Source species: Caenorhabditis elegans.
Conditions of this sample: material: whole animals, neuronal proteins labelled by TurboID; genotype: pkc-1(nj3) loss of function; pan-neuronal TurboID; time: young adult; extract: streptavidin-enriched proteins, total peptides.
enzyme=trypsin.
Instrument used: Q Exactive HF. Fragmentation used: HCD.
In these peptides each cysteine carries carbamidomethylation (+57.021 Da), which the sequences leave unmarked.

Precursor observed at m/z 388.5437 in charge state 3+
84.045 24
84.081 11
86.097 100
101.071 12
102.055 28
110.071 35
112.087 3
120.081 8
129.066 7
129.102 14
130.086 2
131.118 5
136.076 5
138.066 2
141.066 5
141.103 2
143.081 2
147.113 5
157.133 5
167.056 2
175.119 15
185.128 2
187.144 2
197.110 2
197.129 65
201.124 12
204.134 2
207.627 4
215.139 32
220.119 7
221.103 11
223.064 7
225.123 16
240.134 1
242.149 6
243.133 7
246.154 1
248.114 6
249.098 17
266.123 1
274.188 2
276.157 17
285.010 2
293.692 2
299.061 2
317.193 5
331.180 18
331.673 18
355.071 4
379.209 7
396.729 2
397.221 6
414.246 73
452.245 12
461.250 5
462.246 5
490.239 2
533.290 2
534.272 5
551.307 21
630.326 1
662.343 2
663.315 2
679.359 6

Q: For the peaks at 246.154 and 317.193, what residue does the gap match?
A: Measured gap 71.039 versus residue mass 71.037: a match to alanine (A).

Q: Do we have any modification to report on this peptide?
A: None.

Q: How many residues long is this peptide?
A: Residue count: 10.

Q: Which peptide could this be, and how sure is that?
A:
#1 ELEIQHPAAR, firm

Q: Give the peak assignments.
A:
- E-18 immonium, 84.05
- L/I immonium, 86.10
- Q immonium, 101.07
- a(1), 102.06
- H immonium, 110.07
- R-17 immonium, 112.09
- int(AA), 143.08
- y(1), 175.12
- y(4)^2+, 207.63
- a(2), 215.14
- b(2)-18, 225.12
- int(PAA), 240.13
- int(IQ), 242.15
- b(2), 243.13
- y(2), 246.15
- int(QH), 266.12
- y(5)^2+, 276.16
- y(3), 317.19
- y(6)-17^2+, 331.67
- int(IQH), 379.21
- y(7)^2+, 396.73
- y(4)-17, 397.22
- y(4), 414.25
- y(8)-18^2+, 452.25
- y(8)^2+, 461.25
- y(5)-17, 534.27
- y(5), 551.31
- y(6)-17, 662.34
- y(6), 679.36

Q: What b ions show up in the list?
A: b2.

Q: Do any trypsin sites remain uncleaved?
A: None were missed.